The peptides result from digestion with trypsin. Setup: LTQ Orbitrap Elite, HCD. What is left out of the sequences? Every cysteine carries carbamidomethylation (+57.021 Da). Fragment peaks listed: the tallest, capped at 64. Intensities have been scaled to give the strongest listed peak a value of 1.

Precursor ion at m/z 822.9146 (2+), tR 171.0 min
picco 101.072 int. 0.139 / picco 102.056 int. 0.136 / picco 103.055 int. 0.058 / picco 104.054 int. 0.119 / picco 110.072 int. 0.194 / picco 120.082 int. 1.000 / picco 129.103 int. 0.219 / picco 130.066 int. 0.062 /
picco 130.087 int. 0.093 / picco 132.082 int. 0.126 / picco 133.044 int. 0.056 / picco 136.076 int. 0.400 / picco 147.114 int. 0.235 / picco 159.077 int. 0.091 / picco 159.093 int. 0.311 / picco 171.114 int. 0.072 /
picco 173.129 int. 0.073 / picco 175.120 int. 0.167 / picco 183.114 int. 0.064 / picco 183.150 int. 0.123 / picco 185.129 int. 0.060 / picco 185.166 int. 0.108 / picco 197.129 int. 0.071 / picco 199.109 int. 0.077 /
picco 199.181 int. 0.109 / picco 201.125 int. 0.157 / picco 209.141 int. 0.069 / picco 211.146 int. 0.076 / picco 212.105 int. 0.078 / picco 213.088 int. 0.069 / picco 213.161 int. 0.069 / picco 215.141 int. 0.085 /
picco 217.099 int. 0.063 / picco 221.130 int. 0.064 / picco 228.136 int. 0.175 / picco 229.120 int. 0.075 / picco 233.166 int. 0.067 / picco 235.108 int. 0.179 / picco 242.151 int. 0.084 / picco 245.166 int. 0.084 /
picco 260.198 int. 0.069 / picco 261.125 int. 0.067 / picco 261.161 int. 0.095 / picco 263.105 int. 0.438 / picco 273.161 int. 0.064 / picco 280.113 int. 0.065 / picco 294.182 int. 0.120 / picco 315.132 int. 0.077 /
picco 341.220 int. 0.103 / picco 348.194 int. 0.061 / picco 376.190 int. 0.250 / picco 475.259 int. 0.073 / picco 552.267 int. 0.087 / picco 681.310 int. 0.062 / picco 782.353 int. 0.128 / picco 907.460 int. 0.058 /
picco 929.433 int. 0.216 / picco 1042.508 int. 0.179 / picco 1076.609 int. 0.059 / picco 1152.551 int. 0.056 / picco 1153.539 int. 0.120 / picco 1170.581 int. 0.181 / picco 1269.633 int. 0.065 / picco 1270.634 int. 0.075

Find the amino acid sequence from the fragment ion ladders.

The precursor's neutral mass is 1643.815 Da, given m/z 822.9146 and charge 2+.

Reading the y ions from the C-terminus, with water plus a proton (19.018) as the start:
y1 147.114: +128.096 = K
y2 294.182: +147.068 = F
y4 552.267: +258.085 = maybe E + E
y5 681.310: +129.043 = E
y6 782.353: +101.043 = T
y7 929.433: +147.080 = F
y8 1042.508: +113.075 = L/I
y9 1170.581: +128.073 = Q
y10 1269.633: +99.052 = V
Between the last y ion and the whole peptide (MH+): 375.19 = unidentified residues

The b series is read from the N-terminus and starts from a proton (1.007):
b2 263.105: +262.098 = a mass that would fit D + F, or M + M
b3 376.190: +113.085 = L/I
b4 475.259: +99.069 = V

Result: {262.098}LVQLFTE{258.085}FK, incomplete where a mass is shown. Any L could be I.

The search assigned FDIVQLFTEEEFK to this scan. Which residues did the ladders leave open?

The gap of 262.098 is FD, calculated 262.095.
The gap of 258.085 is EE, calculated 258.085.
The peptide's calculated mass is 1643.808 Da.

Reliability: confident, 99%
Assigned peaks: y1 = 147.11 | y2 = 294.18 | y4 = 552.27 | y5 = 681.31 | y6 = 782.35 | y7 = 929.43 | y8 = 1042.51 | y9 = 1170.58 | y10 = 1269.63 | b2 = 263.11 | b3 = 376.19 | b4 = 475.26 | y1-18 = 129.10 | y1-17 = 130.09 | y9-18 = 1152.55 | y9-17 = 1153.54 | a2 = 235.11 | a3 = 348.19 | internal IV-28 = 185.17 | internal DI-28 = 201.13 | internal IV = 213.16 | internal VQ = 228.14 | internal DI = 229.12 | internal LF-28 = 233.17 | internal QL = 242.15 | internal LF = 261.16 | internal IVQ = 341.22 | Q immonium = 101.07 | E immonium = 102.06 | F immonium = 120.08 | y10 iso1 = 1270.63